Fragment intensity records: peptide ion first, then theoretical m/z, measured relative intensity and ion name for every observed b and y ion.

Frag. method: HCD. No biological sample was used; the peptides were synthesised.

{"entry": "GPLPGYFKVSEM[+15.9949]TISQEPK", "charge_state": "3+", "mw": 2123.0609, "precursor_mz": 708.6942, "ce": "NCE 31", "peaks": [[147.11, 3, "y_1"], [155.08, 100, "b_2"], [244.17, 38, "y_2"], [268.17, 22, "b_3"], [365.22, 2, "b_4"], [373.21, 4, "y_3"], [475.24, 1, "y_8(2+)"], [501.27, 3, "y_4"], [585.30, 1, "b_6"], [588.30, 21, "y_5"], [696.86, 5, "y_12(2+)"], [701.38, 6, "y_6"], [770.39, 9, "y_13(2+)"], [802.43, 7, "y_7"], [851.92, 5, "y_14(2+)"], [880.43, 17, "y_15(2+)"], [928.96, 83, "y_16(2+)"], [949.47, 6, "y_8"], [985.50, 5, "y_17(2+)"], [1078.51, 3, "y_9"], [1165.54, 15, "y_10"], [1264.61, 11, "y_11"], [1392.70, 3, "y_12"], [1539.77, 1, "y_13"]]}

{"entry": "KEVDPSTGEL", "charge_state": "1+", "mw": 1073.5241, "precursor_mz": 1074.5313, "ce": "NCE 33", "peaks": [[258.14, 3, "b_2"], [261.14, 3, "y_2"], [318.17, 3, "y_3"], [357.21, 12, "b_3"], [419.21, 11, "y_4"], [472.24, 40, "b_4"], [506.25, 4, "y_5"], [603.30, 100, "y_6"], [656.33, 10, "b_6"], [718.33, 9, "y_7"], [757.37, 11, "b_7"], [814.39, 3, "b_8"], [943.44, 15, "b_9"]]}

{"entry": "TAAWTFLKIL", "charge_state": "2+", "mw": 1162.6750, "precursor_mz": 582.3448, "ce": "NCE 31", "peaks": [[132.10, 13, "y_1"], [173.09, 100, "b_2"], [244.13, 44, "b_3"], [245.19, 20, "y_2"], [373.28, 30, "y_3"], [430.21, 12, "b_4"], [460.78, 4, "y_7(2+)"], [486.36, 12, "y_4"], [531.26, 8, "b_5"], [633.43, 16, "y_5"], [678.32, 7, "b_6"], [734.48, 47, "y_6"], [791.41, 13, "b_7"], [919.50, 4, "b_8"], [920.56, 23, "y_7"], [991.60, 27, "y_8"], [1032.59, 9, "b_9"]]}

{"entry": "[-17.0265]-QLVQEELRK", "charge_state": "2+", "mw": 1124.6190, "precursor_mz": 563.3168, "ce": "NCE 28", "peaks": [[147.11, 17, "y_1"], [225.12, 6, "b_2"], [303.21, 19, "y_2"], [324.19, 44, "b_3"], [401.72, 72, "y_6(2+)"], [416.30, 31, "y_3"], [451.26, 79, "y_7(2+)"], [452.25, 20, "b_4"], [507.80, 4, "y_8(2+)"], [545.34, 57, "y_4"], [581.29, 12, "b_5"], [674.38, 100, "y_5"], [710.34, 4, "b_6"], [802.44, 73, "y_6"], [901.51, 6, "y_7"], [979.52, 12, "b_8"]]}

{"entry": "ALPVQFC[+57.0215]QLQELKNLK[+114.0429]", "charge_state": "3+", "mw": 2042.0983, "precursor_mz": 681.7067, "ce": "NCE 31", "peaks": [[185.13, 42, "b_2"], [261.16, 88, "y_1"], [282.18, 8, "b_3"], [374.24, 26, "y_2"], [488.28, 23, "y_3"], [493.79, 5, "y_7(2+)"], [550.33, 7, "y_8(2+)"], [616.38, 43, "y_4"], [694.37, 9, "y_10(2+)"], [729.46, 41, "y_5"], [767.91, 13, "y_11(2+)"], [831.94, 20, "y_12(2+)"], [858.50, 57, "y_6"], [881.47, 11, "y_13(2+)"], [930.00, 100, "y_14(2+)"], [986.56, 39, "y_7"], [1099.65, 15, "y_8"], [1387.74, 5, "y_10"]]}

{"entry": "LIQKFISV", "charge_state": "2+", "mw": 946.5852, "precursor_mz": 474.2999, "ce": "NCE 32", "peaks": [[118.09, 98, "y_1"], [205.12, 100, "y_2"], [227.18, 60, "b_2"], [318.20, 5, "y_3"], [355.23, 24, "b_3"], [417.76, 11, "y_7(2+)"], [465.27, 14, "y_4"], [483.33, 10, "b_4"], [593.37, 53, "y_5"], [630.40, 60, "b_5"], [721.42, 94, "y_6"], [743.48, 24, "b_6"], [830.51, 12, "b_7"], [834.51, 17, "y_7"]]}